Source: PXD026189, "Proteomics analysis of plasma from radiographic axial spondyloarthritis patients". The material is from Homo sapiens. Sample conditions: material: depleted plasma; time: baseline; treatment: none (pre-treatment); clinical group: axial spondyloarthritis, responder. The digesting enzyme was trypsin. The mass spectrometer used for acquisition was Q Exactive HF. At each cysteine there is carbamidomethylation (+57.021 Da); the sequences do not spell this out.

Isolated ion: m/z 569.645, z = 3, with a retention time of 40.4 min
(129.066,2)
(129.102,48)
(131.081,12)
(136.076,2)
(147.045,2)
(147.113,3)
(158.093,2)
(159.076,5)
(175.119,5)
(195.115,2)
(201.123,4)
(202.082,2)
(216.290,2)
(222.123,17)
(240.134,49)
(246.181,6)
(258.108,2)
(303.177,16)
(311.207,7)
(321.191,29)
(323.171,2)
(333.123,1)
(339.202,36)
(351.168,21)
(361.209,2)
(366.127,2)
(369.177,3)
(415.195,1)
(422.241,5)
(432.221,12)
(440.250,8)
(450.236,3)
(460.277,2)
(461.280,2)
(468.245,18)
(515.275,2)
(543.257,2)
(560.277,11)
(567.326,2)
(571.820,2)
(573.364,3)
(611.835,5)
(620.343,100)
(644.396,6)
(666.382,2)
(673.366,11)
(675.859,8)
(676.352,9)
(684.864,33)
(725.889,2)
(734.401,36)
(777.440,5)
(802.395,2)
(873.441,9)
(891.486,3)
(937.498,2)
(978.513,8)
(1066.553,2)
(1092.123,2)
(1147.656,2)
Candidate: (pyro)-QKVEPLRAELQEGAR
Estimated probability: 99%
Competing matches: none
Share of listed intensity explained: 73%; Bond coverage: 11 of 14; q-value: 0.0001; From protein: Apolipoprotein A-I (APOA1, P02647); Location: 141-155
Peak assignments:
(129.066,2) "int GA"
(129.102,48) "?"
(131.081,12) "?"
(136.076,2) "?"
(147.045,2) "?"
(147.113,3) "?"
(158.093,2) "y1-NH3"
(159.076,5) "?"
(175.119,5) "y1"
(195.115,2) "?"
(201.123,4) "?"
(202.082,2) "?"
(216.290,2) "?"
(222.123,17) "b2-H2O"
(240.134,49) "b2"
(246.181,6) "?"
(258.108,2) "int QE"
(303.177,16) "y3"
(311.207,7) "a3"
(321.191,29) "b3-H2O"
(323.171,2) "?"
(333.123,1) "?"
(339.202,36) "b3"
(351.168,21) "?"
(361.209,2) "?"
(366.127,2) "?"
(369.177,3) "?"
(415.195,1) "y4-NH3"
(422.241,5) "?"
(432.221,12) "y4"
(440.250,8) "a4"
(450.236,3) "b4-H2O"
(460.277,2) "?"
(461.280,2) "?"
(468.245,18) "b4"
(515.275,2) "y9²⁺"
(543.257,2) "y5-NH3"
(560.277,11) "y5"
(567.326,2) "int PLRAE"
(571.820,2) "y10²⁺"
(573.364,3) "?"
(611.835,5) "y11-NH3²⁺"
(620.343,100) "y11²⁺"
(644.396,6) "?"
(666.382,2) "?"
(673.366,11) "y6"
(675.859,8) "y12-H2O²⁺"
(676.352,9) "y12-NH3²⁺"
(684.864,33) "y12²⁺"
(725.889,2) "y13-NH3²⁺"
(734.401,36) "y13²⁺"
(777.440,5) "?"
(802.395,2) "?"
(873.441,9) "y8"
(891.486,3) "?"
(937.498,2) "?"
(978.513,8) "?"
(1066.553,2) "?"
(1092.123,2) "?"
(1147.656,2) "b10"